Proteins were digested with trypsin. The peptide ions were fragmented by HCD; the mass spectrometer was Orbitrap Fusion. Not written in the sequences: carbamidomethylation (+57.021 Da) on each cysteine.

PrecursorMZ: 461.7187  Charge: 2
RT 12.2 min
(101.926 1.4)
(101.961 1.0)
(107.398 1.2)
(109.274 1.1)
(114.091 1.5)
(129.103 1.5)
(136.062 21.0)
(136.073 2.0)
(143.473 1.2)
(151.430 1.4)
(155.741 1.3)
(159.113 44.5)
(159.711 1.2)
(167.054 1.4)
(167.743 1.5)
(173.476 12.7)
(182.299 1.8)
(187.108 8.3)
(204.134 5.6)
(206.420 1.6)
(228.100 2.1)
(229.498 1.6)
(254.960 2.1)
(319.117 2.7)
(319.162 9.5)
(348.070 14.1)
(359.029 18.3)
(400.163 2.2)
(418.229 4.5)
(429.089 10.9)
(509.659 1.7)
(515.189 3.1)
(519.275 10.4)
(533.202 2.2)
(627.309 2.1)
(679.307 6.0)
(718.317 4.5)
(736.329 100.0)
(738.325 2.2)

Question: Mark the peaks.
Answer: y7 736.329, a2 159.113, y5 519.275, y3 319.162, b2 187.108, y6 679.307, y2 204.134, y7-H2O 718.317, y4 418.229, y1-H2O 129.103

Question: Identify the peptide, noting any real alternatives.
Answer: SVGCTVDGK
Confidence in the match: very high

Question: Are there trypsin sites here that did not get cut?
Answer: It has none.

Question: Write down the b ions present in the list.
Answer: b2.

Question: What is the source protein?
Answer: 60S ribosomal protein/L12A (rpl12a, B6JZ04), residues 138 to 146 (shared; other genes: 1).